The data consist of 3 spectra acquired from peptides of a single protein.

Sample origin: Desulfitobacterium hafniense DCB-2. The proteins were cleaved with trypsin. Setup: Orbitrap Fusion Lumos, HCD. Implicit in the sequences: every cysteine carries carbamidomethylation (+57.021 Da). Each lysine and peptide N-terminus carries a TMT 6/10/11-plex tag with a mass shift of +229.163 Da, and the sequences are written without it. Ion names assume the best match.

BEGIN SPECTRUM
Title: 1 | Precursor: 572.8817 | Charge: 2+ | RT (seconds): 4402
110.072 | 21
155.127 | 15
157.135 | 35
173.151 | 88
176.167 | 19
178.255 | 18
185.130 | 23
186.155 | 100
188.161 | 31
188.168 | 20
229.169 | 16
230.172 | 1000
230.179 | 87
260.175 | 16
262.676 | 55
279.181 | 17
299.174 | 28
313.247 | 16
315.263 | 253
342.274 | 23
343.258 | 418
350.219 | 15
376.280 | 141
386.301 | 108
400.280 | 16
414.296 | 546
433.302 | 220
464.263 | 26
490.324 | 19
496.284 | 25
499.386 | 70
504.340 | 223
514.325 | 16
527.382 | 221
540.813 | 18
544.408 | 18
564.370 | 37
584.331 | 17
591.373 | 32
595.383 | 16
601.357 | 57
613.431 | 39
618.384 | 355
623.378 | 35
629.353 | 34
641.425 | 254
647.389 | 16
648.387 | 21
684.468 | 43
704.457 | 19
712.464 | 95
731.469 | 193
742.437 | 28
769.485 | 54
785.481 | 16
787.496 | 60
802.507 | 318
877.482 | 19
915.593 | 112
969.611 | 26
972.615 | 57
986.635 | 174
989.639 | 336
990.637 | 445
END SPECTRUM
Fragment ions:
y1 +K	376.280
y2 +G	433.302
y3 +A	504.340
y4 +N	618.384
y5 +I	731.469
y6 +A	802.507
b1 +L	343.258
b2 +A	414.296
b3 +I	527.382
b4 +N	641.425
b5 +A	712.464
b6 +G	769.485
y4-NH3	601.357
y6-NH3	785.481
a1	315.263
a2	386.301
a3	499.386
a4	613.431
a5	684.468
p-NH3++	564.370
int(AI-CO)	157.135
int(AI)	185.130
int(AIN)	299.174
cleaved tag	230.172
Putative peptide: LAINAGK, very strong

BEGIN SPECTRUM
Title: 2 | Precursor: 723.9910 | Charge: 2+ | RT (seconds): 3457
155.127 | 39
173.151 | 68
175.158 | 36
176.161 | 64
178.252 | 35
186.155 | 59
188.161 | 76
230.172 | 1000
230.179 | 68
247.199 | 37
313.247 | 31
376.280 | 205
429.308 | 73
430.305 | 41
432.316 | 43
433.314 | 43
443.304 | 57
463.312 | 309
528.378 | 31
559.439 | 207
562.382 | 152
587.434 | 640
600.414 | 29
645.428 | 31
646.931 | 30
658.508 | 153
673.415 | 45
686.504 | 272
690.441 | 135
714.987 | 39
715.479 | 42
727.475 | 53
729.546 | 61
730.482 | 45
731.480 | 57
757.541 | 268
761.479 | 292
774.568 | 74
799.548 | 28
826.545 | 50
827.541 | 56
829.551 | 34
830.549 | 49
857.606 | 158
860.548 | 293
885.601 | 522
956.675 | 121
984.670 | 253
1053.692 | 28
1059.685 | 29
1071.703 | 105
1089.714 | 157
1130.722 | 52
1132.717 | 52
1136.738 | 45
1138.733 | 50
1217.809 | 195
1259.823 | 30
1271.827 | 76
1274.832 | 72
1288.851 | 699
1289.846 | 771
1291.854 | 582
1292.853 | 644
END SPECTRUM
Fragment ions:
y1 +K	376.280
y2 +S	463.312
y3 +V	562.382
y4 +Q	690.441
y5 +A	761.479
y6 +V	860.548
b1 +K	587.434
b2 +V	686.504
b3 +A	757.541
b4 +Q	885.601
b4++	443.304
b5 +V	984.670
b6 +S	1071.703
y4-NH3	673.415
b6-H2O	1053.692
a1	559.439
a2	658.508
a3	729.546
a4	857.606
a5	956.675
p-H2O++	714.987
p-NH3++	715.479
cleaved tag	230.172
Putative peptide: KVAQVSK, very strong

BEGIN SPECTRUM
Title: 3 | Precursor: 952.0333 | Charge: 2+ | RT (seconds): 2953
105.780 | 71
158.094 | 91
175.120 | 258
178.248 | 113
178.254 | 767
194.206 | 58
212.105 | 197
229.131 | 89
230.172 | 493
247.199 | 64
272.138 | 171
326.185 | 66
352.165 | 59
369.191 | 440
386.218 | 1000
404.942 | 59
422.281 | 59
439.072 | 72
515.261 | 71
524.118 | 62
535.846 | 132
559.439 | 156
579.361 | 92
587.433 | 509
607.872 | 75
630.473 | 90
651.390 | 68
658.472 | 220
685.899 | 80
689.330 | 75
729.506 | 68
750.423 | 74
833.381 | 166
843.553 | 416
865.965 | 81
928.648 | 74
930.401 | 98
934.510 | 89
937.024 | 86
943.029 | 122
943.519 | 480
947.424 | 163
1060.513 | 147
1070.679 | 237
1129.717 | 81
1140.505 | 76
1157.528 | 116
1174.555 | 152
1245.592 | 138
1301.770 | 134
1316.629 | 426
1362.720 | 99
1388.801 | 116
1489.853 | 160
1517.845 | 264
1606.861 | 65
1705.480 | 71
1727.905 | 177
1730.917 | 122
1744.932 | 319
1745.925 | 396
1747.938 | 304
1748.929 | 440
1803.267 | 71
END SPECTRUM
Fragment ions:
y1 +R	175.120
y3 +PN	386.218
y4 +E	515.261
y6 +SS	689.330
y8 +SG	833.381
y9 +N	947.424
y10 +I	1060.513
y11 +N	1174.555
y12 +A	1245.592
y13 +A	1316.629
b1 +K	587.433
b2 +A	658.472
b3 +A	729.506
b4 +N	843.553
b6 +IN	1070.679
b7++ +S	579.361
b8++ +G	607.872
b9 +S	1301.770
b9++	651.390
b10 +S	1388.801
b11 +E	1517.845
y1-NH3	158.094
y2-NH3	272.138
y3-NH3	369.191
y9-NH3	930.401
y11-NH3	1157.528
b10-H2O++	685.899
b11-H2O++	750.423
a1	559.439
a2	630.473
a11	1489.853
p-H2O++	943.029
p-NH3++	943.519
int(PN)	212.105
cleaved tag	230.172
Putative peptide: KAANINSGSSEPNR, very strong

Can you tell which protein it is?
Large ribosomal subunit protein uL11 (rplK, B8G1V0).

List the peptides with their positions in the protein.
LAINAGK (11-17), KAANINSGSSEPNR (81-94), KVAQVSK (96-102).

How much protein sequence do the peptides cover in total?
28 of the 142 residues, or 20%.